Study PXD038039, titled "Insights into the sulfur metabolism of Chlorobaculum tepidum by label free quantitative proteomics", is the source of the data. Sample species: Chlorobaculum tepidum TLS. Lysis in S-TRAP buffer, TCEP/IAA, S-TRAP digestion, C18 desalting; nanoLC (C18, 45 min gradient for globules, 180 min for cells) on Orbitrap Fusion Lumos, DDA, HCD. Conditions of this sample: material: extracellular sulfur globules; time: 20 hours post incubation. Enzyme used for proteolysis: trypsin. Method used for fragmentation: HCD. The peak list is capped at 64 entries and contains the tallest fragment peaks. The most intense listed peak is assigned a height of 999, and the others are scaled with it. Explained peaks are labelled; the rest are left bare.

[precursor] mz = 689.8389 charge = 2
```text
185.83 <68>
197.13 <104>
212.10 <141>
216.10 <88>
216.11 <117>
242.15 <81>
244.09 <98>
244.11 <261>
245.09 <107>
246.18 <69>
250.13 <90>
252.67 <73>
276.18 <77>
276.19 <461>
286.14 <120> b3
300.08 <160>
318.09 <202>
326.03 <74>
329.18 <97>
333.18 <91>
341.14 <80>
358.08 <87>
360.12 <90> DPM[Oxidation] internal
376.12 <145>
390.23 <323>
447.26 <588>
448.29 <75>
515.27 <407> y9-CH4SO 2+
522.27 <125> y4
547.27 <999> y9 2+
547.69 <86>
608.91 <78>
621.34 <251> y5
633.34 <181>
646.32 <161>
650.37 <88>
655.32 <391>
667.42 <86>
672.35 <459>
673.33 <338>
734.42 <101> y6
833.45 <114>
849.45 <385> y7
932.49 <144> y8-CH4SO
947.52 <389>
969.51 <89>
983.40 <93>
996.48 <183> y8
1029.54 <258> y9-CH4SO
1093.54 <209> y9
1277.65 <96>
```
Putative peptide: LGDPM[Oxidation]DIVM[Dioxidation]AIR
Confidence: fairly high, 85%
Other possibilities: another sequence or form (very low, 15%)
Modified residues: oxidation on M5 and dioxidation on M9; Molecular formula: C57H99N15O20S2; Theoretical neutral mass: 1377.6632 Da; Mass error: +0.0 ppm; Explained intensity: 34%; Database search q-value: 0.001; Species: Chlorobaculum tepidum; Precursor neutral mass: 1377.663 Da; Residues whose order the peaks leave open: L1-D3, M9-R12